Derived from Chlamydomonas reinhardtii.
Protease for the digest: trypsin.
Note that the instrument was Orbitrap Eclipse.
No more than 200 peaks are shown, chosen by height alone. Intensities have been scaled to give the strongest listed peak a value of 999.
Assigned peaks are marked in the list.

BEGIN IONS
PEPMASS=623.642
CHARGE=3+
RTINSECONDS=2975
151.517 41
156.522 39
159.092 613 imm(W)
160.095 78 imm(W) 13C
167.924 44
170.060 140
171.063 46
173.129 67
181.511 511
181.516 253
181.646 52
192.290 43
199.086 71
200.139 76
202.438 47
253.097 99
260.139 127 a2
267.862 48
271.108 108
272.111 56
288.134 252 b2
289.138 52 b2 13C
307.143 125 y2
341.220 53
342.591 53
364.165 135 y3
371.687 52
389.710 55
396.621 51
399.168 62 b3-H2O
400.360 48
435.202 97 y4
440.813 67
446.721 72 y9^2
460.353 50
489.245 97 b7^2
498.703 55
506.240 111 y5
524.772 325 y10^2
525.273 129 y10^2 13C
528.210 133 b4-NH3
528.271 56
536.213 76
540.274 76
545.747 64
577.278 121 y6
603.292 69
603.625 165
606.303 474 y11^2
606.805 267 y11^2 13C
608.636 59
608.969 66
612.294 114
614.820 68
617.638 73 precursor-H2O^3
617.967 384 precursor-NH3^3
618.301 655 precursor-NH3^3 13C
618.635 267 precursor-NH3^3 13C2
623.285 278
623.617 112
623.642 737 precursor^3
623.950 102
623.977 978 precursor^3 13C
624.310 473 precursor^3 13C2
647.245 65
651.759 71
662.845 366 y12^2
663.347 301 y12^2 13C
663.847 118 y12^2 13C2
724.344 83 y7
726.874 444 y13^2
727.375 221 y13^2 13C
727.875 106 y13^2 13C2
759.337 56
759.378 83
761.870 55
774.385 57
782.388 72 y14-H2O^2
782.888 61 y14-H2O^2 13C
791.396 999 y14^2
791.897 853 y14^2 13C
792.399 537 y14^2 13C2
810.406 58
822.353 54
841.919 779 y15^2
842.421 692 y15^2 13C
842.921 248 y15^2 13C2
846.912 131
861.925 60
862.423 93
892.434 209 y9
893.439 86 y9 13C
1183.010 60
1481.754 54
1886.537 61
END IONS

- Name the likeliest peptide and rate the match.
  WTEQLYRPAFAAAGC(cam)K
Probability correct: 99%

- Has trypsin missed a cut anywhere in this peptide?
  No.